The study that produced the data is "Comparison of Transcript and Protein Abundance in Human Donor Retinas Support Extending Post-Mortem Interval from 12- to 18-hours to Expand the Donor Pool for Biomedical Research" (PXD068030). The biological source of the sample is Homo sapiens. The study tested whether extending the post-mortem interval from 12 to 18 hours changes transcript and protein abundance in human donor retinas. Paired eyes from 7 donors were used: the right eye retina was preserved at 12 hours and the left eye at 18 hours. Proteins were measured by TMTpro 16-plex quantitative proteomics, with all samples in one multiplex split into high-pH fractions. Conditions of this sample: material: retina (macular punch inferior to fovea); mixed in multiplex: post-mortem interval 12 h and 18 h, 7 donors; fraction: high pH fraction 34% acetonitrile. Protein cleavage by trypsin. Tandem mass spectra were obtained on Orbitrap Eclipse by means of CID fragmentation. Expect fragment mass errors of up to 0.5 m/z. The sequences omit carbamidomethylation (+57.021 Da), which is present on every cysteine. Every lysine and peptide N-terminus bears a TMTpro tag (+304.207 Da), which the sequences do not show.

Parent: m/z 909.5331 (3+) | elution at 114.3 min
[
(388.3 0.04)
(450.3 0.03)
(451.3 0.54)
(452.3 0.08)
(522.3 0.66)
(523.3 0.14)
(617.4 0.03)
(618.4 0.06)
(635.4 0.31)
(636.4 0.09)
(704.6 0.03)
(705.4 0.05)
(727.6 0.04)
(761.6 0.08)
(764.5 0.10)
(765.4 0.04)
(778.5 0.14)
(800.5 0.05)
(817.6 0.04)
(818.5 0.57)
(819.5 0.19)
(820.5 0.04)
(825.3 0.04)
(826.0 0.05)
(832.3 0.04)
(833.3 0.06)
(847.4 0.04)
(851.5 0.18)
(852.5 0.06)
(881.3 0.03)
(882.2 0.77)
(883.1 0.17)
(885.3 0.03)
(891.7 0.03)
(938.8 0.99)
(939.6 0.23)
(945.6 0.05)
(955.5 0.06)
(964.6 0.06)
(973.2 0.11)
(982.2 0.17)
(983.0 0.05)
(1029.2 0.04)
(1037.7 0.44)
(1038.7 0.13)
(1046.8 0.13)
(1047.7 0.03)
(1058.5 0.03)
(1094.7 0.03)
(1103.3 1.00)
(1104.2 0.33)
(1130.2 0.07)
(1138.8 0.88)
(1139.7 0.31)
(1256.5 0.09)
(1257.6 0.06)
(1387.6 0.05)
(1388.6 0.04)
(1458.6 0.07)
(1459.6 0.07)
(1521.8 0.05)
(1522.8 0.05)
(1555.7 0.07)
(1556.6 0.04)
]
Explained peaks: 451.3 -> y1, 452.3 -> y1 13C, 522.3 -> y2, 523.3 -> y2 13C, 617.4 -> y3-H2O, 635.4 -> y3, 636.4 -> y3 13C, 705.4 -> b4, 761.6 -> b11++, 764.5 -> y4, 765.4 -> y4 13C, 800.5 -> b5-H2O, 818.5 -> b5, 819.5 -> b5 13C, 851.5 -> y5, 852.5 -> y5 13C, 882.2 -> b13++, 938.8 -> b14++, 964.6 -> y6, 973.2 -> b15-H2O++, 982.2 -> b15++, 1037.7 -> b16-H2O++, 1046.8 -> b16++, 1103.3 -> b17++, 1138.8 -> b18++, 1521.8 -> b11, 1522.8 -> b11 13C
Peptide call: SLLSIPNTDYIQLLSEIAK
Estimated probability: 0.99
Close rivals: none found
Elemental formula: C112[13C]14H210N24[15N]4O37
Theoretical neutral mass: 2725.5763 Da
Explained intensity: 74%
Backbone bonds with an ion: 9 of 18
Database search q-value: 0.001
Protein match: Interferon-inducible double-stranded RNA-dependent protein kinase activator A (PRKRA, O75569)
Protein positions: 232-250